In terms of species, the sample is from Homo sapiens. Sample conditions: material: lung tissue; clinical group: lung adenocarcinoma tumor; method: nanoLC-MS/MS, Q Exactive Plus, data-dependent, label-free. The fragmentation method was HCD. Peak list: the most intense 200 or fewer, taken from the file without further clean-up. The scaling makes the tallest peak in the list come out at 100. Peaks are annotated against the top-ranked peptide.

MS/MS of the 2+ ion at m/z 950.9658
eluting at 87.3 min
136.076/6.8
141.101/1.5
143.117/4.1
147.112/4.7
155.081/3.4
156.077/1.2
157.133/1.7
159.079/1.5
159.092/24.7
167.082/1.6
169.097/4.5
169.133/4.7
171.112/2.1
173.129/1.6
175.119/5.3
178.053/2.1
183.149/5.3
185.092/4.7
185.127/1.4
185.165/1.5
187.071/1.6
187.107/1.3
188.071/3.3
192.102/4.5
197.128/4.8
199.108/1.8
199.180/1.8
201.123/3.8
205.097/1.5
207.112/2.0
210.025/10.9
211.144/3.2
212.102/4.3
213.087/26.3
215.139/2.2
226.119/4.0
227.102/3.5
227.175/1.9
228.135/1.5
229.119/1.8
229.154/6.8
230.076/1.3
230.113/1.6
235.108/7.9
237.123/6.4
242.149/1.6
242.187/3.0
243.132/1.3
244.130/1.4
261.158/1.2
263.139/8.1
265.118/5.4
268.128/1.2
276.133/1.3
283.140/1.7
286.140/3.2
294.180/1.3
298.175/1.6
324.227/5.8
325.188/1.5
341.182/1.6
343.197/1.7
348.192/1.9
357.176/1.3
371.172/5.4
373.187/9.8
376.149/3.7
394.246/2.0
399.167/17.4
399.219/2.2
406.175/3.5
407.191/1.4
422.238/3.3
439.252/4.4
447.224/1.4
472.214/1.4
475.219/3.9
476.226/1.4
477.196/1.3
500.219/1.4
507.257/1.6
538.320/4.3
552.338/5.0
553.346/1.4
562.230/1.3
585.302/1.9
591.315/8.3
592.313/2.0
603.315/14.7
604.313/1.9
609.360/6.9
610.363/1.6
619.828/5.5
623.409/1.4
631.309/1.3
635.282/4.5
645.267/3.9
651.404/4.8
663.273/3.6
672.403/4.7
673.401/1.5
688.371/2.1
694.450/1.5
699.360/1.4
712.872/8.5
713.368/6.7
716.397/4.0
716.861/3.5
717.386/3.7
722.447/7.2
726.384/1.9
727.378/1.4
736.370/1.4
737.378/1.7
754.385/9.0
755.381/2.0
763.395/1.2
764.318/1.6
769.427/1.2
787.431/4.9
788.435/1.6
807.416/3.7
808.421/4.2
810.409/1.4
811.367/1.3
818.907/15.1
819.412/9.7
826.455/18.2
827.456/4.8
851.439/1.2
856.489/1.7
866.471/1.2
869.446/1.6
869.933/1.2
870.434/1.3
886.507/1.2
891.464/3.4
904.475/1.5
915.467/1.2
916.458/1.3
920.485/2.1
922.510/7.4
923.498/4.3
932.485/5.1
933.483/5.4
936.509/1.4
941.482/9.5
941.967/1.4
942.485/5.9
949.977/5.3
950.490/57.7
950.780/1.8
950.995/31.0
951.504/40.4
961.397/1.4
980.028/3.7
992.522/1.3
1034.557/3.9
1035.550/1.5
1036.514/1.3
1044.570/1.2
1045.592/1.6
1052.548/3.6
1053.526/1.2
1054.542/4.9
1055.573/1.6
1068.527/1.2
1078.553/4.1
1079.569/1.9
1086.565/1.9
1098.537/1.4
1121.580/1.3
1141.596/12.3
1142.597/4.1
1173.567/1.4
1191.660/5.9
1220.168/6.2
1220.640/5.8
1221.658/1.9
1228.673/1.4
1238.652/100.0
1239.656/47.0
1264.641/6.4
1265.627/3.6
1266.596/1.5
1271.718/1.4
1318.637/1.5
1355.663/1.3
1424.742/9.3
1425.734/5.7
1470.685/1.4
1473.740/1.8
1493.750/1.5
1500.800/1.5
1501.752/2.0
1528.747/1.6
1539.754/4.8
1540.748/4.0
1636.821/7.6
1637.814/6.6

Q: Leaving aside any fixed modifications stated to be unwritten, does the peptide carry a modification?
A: No modification to report.

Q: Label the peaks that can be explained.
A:
* 205.10 = y1 +W
* 276.13 = y2 +A
* 373.19 = y3 +P
* 826.46 = y7
* 941.48 = y8 +D
* 1141.60 = y10 +SL
* 1238.65 = y11 +P
* 619.83 = y11(2+)
* 1424.74 = y12 +W
* 712.87 = y12(2+)
* 1539.75 = y13 +D
* 1636.82 = y14 +P
* 818.91 = y14(2+)
* 265.12 = b2 +YT
* 477.20 = b4 +PD
* 663.27 = b5 +W
* 1528.75 = b13
* 1220.64 = y11-H2O
* 645.27 = b5-H2O
* 237.12 = a2
* 635.28 = a5
* 141.10 = internal-PA-CO
* 167.08 = internal-PS-H2O
* 169.10 = internal-PA
* 171.11 = internal-TP-CO
* 173.13 = internal-SL-CO
* 183.15 = internal-PL-CO
* 185.09 = internal-PS
* 199.11 = internal-TP
* 201.12 = internal-SL
* 211.14 = internal-PL
* 213.09 = internal-PD
* 229.12 = internal-LD
* 298.18 = internal-PSL
* 371.17 = internal-WPS
* 399.17 = internal-PDW
* 136.08 = immonium Y
* 159.09 = immonium W
* 713.37 = y12(2+) isotope
* 819.41 = y14(2+) isotope
* 827.46 = y7 isotope
* 942.49 = y8 isotope
* 1142.60 = y10 isotope
* 1239.66 = y11 isotope
* 1425.73 = y12 isotope
* 1540.75 = y13 isotope
* 1637.81 = y14 isotope

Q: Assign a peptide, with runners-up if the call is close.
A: YTPDWPSLDSRPLPAW
Estimated confidence: confident
Runners-up: none

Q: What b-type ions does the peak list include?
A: b2, b4, b5 and b13.

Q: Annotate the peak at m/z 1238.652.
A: The peak at m/z 1238.652 comes from y11, that is, the last 11 residues (PSLDSRPLPAW), charge 1+.